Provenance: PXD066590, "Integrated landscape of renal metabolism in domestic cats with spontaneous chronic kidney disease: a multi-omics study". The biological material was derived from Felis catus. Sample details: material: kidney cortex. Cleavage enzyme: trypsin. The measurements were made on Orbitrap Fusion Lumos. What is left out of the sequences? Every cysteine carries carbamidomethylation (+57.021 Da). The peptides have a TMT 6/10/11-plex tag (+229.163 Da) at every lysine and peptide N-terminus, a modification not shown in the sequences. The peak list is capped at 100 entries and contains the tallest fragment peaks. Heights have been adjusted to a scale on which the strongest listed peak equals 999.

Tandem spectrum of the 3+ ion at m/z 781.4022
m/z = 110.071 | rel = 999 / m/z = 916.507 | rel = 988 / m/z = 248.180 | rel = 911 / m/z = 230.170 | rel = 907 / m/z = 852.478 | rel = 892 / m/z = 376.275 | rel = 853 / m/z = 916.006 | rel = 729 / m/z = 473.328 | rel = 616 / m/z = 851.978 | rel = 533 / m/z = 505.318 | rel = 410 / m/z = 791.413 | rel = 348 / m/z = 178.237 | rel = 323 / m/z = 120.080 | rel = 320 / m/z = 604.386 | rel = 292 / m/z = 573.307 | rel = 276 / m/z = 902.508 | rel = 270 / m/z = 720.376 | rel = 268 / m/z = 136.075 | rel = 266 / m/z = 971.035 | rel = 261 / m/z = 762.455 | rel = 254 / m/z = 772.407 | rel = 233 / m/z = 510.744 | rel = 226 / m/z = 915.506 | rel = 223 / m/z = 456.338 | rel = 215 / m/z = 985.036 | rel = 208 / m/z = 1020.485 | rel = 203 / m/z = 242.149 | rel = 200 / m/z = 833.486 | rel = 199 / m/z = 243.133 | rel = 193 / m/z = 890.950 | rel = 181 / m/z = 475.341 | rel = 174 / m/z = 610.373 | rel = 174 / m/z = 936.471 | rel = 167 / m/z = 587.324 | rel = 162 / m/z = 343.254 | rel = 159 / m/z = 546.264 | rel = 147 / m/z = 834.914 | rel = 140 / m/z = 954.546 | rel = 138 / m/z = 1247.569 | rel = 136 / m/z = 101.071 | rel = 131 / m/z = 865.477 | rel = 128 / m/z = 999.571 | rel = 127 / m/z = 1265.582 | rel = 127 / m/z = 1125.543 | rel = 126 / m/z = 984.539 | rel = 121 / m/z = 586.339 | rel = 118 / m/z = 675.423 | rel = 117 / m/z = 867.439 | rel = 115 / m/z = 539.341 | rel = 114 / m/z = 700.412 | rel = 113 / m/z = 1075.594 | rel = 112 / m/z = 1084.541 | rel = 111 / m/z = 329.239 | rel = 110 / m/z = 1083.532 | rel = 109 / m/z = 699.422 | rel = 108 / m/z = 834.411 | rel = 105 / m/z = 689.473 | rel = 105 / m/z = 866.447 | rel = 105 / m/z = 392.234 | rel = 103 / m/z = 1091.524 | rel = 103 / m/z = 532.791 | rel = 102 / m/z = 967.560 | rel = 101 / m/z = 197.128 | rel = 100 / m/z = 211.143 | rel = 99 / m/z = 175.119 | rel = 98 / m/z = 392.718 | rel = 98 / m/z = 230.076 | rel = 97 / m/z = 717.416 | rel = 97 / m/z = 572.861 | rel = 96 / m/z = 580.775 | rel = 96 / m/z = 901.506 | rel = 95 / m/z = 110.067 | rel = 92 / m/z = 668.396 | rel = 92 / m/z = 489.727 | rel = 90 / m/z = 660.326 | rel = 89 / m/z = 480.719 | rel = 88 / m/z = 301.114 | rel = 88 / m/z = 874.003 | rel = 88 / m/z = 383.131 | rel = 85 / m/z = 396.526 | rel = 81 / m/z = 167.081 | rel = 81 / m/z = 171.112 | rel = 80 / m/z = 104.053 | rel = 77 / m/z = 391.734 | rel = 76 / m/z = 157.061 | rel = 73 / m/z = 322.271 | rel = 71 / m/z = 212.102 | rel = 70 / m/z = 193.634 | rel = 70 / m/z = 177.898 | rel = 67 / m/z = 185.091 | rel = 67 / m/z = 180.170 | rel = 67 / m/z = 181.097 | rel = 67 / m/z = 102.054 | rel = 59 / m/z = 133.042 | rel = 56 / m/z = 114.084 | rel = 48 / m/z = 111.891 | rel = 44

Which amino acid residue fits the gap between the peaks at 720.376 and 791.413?
The residue matching the gap of 71.037 is alanine (A), residue mass 71.037.

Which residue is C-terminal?
The residue is lysine (K).

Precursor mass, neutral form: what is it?
The m/z less the proton mass (1.00728), all multiplied by 3, is 2341.185 Da.

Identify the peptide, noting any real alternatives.
DLDFANDASSMLASAVEK (99%)

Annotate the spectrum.
cleaved tag 230.170, y(1) 376.275, y(2) 505.318, b(5) 791.413, imm. F 120.080, y(3) 604.386, b(3) 573.307, b(4) 720.376, y(5) 762.455, b(7) 1020.485, y(6) 833.486, b(10)-H2O 1247.569, b(10) 1265.582, y(4) 675.423, b(8) 1091.524, int. AND 301.114, imm. M 104.053, imm. E 102.054

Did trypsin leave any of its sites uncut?
Count: 0.